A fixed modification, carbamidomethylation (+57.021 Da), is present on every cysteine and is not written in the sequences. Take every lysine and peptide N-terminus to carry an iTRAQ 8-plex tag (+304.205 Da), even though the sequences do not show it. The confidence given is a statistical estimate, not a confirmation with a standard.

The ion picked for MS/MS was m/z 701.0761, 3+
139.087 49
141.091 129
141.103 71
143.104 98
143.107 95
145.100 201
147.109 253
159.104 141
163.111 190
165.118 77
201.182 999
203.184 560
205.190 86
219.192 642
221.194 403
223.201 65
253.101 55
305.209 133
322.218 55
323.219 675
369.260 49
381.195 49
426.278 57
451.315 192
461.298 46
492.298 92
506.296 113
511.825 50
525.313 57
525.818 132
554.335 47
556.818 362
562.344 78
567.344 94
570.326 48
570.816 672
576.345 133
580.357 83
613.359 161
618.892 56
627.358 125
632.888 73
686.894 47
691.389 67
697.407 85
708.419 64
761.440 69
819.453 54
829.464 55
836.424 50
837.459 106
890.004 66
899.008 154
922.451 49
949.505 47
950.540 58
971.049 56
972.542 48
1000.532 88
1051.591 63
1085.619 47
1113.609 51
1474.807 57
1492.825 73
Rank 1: PSKETIEQEK [confident, 99%]
Chemical formula: C71[13C]21H157N22[15N]3O29; Calculated monoisotopic mass: 2100.2195 Da; Backbone bonds with an ion: 7 of 9; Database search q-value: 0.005; Observed mass: 2100.206 Da; Specificity: one end was not made by the enzyme; Order not shown by the fragments: P1-K3
Ion assignments:
305.209 → tag ion
451.315 → y1
461.298 → b3^2+
525.818 → b4^2+
562.344 → y2-H2O
567.344 → b5-H2O^2+
576.345 → b5^2+
580.357 → y2
632.888 → b6^2+
691.389 → y3-NH3
697.407 → b7^2+
708.419 → y3
761.440 → b8^2+
819.453 → y4-H2O
837.459 → y4
950.540 → y5
1051.591 → y6

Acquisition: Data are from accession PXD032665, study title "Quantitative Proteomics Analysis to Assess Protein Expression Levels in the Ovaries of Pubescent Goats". The sample derives from Capra hircus. The sample: strain: Anhui white goat; material: ovary; itraq mix: prepubertal and pubertal ovaries. The sample was digested using trypsin. Instrument of acquisition: Q Exactive HF.